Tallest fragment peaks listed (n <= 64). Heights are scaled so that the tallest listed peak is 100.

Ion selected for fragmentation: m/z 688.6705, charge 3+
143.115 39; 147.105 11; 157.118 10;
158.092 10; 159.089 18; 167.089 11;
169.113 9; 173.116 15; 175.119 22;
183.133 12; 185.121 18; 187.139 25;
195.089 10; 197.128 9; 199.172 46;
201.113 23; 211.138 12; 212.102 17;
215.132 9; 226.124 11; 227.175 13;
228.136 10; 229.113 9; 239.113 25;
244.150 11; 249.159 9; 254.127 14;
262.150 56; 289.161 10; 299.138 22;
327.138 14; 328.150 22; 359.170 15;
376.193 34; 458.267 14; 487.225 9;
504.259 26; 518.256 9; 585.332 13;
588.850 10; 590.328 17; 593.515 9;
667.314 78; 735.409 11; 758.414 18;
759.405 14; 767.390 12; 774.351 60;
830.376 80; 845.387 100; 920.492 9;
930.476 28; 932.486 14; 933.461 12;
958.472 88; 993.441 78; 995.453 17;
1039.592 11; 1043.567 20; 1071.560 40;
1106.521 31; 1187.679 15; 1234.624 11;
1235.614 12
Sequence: NRPSFD[Carbamidomethyl]AILYYYQSGGR
Confidence in the match: 60%
Not ruled out: anything else 40%
Observed mass: 2062.990 Da
Assigned peaks:
- 158.092: y1-NH3
- 175.119: y1
- 227.175: int. IL
- 254.127: b2-NH3
- 289.161: y3
- 359.170: y4-NH3
- 376.193: y4
- 487.225: y5-NH3
- 667.314: y6
- 774.351: b6
- 830.376: y7
- 845.387: b7
- 930.476: a8
- 958.472: b8
- 993.441: y8
- 1043.567: a9
- 1071.560: b9
- 1106.521: y9
- 1234.624: b10

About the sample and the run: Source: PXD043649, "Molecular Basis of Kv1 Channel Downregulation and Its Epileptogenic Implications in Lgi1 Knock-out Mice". The specimen is from Mus musculus. Sample conditions: extract: anti-Kv1.2 immunoprecipitate (CHAPS-solubilised). The proteins underwent trypsin digestion. Recorded on Q Exactive.